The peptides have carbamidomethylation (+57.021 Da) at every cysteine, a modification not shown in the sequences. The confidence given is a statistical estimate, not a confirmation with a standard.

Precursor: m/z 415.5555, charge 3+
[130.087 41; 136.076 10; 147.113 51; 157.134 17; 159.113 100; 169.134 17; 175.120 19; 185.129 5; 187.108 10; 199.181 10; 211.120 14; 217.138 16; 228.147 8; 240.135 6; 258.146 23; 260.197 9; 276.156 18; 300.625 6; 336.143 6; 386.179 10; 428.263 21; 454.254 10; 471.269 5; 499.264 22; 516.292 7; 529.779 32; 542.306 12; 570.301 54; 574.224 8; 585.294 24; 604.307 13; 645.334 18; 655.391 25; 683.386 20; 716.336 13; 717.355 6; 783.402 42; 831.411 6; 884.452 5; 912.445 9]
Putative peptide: SVARPITEDEK [very high, 99%]
Modifications: none
Chemical formula: C52H89N15O20
Calculated mass: 1243.6408 Da
Precursor error: +3.1 ppm
Matched intensity: 39%
Source protein: 60S ribosomal protein L13 (RpL13, Q5UAS6)
Position in protein: 162-172
Protein's organism: Bombyx mori
Neutral mass: 1243.645 Da
Residues whose order the peaks leave open: S1-V2, P5-D9
Peak annotations:
[130.087 41 <y1-NH3>; 136.076 10 <unknown>; 147.113 51 <y1>; 157.134 17 <unknown>; 159.113 100 <a2>; 169.134 17 <unknown>; 175.120 19 <unknown>; 185.129 5 <unknown>; 187.108 10 <b2>; 199.181 10 <unknown>; 211.120 14 <unknown>; 217.138 16 <unknown>; 228.147 8 <int AR>; 240.135 6 <b3-H2O>; 258.146 23 <b3>; 260.197 9 <unknown>; 276.156 18 <y2>; 300.625 6 <unknown>; 336.143 6 <unknown>; 386.179 10 <unknown>; 428.263 21 <unknown>; 454.254 10 <unknown>; 471.269 5 <unknown>; 499.264 22 <unknown>; 516.292 7 <unknown>; 529.779 32 <y9++>; 542.306 12 <unknown>; 570.301 54 <unknown>; 574.224 8 <unknown>; 585.294 24 <unknown>; 604.307 13 <unknown>; 645.334 18 <unknown>; 655.391 25 <unknown>; 683.386 20 <unknown>; 716.336 13 <unknown>; 717.355 6 <unknown>; 783.402 42 <unknown>; 831.411 6 <y7>; 884.452 5 <unknown>; 912.445 9 <unknown>]

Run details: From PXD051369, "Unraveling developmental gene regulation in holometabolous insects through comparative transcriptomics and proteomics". The sample was taken from Bombyx mori. The proteins had been digested by trypsin. How were the spectra acquired? On Orbitrap Exploris 480, using HCD.